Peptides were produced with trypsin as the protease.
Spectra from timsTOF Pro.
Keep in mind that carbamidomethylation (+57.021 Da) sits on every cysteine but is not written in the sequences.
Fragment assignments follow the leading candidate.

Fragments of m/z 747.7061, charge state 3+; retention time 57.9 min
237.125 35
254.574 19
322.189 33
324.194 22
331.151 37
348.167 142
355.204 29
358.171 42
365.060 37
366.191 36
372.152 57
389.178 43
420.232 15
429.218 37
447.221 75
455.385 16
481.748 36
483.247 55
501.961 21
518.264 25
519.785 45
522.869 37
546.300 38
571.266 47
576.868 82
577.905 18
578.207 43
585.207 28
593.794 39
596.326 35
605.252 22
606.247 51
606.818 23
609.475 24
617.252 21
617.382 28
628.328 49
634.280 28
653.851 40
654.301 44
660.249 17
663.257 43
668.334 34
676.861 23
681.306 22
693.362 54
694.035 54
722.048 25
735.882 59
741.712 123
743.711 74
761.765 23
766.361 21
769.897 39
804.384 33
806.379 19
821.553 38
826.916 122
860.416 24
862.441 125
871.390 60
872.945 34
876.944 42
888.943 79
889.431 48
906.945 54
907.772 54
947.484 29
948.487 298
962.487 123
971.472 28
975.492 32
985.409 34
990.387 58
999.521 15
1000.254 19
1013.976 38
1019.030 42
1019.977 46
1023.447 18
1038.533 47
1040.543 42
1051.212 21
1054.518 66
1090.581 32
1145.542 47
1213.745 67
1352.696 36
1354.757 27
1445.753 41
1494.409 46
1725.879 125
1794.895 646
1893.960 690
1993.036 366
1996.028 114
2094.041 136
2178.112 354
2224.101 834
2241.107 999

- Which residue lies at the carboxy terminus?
  R (arginine).

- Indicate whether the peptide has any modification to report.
  Yes - oxidation on M1.

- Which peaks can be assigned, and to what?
  p (2241.107) | y17 (1893.960) | y16 (1794.895) | y18 (1993.036) | y19 (2094.041) | y15(2+) (862.441) | p-H2O(3+) (741.712) | y8 (962.487) | y14(2+) (826.916) | y16-H2O(2+) (888.943) | b4 (447.221) | b9-H2O (871.390) | internal ADGQ (372.152) | y16-NH3(2+) (889.431) | y19-H2O(2+) (1038.533) | b4-H2O (429.218) | y8(2+) (481.748) | y11 (1352.696) | y2 (322.189) | y9 (1090.581) | y17(2+) (947.484) | b5 (518.264) | y11(2+) (676.861) | y6 (766.361)

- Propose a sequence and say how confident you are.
  M(+15.99)TVVAADGQYVKPVTVDEFR
Reliability: secure

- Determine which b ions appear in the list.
  b4 and b5.

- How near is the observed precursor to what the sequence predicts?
  With a calculated m/z of 747.7122, the error comes to -8.1 ppm.

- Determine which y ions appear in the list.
  y2, y6, y8, y9, y11, y14, y15, y16, y17, y18 and y19.

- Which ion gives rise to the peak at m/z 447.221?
  The signal at m/z 447.221 corresponds to b4, namely the first 4 residues (MTVV), charge 1+.